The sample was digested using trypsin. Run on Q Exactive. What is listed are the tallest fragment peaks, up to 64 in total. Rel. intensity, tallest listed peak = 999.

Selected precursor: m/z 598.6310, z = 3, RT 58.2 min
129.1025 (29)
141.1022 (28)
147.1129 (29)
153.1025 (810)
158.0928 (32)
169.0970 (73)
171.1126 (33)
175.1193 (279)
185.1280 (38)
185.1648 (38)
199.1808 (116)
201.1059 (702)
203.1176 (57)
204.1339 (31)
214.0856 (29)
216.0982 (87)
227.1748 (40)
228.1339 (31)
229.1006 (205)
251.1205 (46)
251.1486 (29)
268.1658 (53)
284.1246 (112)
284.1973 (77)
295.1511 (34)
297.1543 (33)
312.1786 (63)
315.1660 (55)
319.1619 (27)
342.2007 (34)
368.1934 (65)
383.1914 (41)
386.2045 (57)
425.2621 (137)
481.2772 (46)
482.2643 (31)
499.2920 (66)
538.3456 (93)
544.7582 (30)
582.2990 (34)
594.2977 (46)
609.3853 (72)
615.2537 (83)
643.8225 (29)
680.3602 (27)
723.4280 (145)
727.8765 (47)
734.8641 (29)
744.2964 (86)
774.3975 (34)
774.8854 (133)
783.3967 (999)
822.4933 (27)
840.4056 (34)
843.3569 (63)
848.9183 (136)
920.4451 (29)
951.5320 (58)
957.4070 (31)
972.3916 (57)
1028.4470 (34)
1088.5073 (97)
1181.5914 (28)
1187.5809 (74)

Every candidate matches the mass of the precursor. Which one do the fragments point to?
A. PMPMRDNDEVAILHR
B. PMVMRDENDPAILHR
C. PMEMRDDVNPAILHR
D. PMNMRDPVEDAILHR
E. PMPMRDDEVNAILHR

E, PMPMRDDEVNAILHR. b and y ions matched in the spectrum: 11 for A, 8 for B, 8 for C, 8 for D and 15 for E.

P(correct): 99%
Annotation: y1-NH3 at 158.0928; y1 at 175.1193; internal AI at 185.1280; internal IL-CO at 199.1808; a2 at 201.1059; internal IL at 227.1748; b2 at 229.1006; internal LH at 251.1486; y2-NH3 at 295.1511; y2 at 312.1786; y3 at 425.2621; y4 at 538.3456; y10-H2O(2+) at 582.2990; y5 at 609.3853; internal PMRDD at 615.2537; y6 at 723.4280; y12(2+) at 734.8641; internal PMRDDE at 744.2964; y13-H2O(2+) at 774.3975; y13-NH3(2+) at 774.8854; y13(2+) at 783.3967; y7 at 822.4933; y14-NH3(2+) at 840.4056; b7 at 843.3569; y14(2+) at 848.9183; y8 at 951.5320; b8 at 972.3916; y10 at 1181.5914